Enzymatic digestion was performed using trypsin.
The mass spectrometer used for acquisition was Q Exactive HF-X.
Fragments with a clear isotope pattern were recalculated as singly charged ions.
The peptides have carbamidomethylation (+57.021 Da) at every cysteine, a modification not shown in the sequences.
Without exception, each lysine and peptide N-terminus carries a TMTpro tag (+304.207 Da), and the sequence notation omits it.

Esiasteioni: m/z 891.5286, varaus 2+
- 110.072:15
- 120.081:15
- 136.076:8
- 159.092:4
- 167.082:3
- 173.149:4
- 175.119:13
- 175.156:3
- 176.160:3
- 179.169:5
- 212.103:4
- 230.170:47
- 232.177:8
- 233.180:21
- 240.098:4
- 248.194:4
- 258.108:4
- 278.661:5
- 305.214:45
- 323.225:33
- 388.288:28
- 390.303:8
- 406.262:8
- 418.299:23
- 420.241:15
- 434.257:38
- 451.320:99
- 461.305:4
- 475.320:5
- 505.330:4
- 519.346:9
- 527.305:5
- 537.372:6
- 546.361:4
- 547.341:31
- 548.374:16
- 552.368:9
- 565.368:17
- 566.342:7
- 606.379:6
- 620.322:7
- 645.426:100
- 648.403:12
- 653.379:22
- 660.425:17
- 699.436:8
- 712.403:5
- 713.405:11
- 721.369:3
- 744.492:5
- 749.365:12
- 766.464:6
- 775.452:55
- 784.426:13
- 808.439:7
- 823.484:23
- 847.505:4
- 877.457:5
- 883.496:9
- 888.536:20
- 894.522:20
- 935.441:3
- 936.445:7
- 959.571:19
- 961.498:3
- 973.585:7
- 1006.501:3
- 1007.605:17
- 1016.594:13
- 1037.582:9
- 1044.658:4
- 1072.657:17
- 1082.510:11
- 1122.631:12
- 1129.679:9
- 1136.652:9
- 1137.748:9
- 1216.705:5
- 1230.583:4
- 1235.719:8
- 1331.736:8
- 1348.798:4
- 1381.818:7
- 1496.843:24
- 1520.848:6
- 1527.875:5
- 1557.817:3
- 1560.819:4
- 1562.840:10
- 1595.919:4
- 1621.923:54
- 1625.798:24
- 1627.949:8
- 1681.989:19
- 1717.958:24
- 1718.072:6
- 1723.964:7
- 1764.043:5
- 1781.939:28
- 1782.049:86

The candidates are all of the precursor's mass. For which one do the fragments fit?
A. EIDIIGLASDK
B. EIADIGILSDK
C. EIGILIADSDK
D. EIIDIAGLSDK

Selected: D, EIIDIAGLSDK.

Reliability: very strong, 99%
Fragment annotation: whole tag = 305.214, a1 = 406.262, b1 = 434.257, y1 = 451.320, a2 = 519.346, b2 = 547.341, y2 = 566.342, y3 = 653.379, b3 = 660.425, y4 = 766.464, b4 = 775.452, y5 = 823.484, b5 = 888.536, y6 = 894.522, b6 = 959.571, y7 = 1007.605, b7 = 1016.594, y8 = 1122.631, b8 = 1129.679, b9 = 1216.705, y9 = 1235.719, b10 = 1331.736, y10 = 1348.798, parent = 1782.049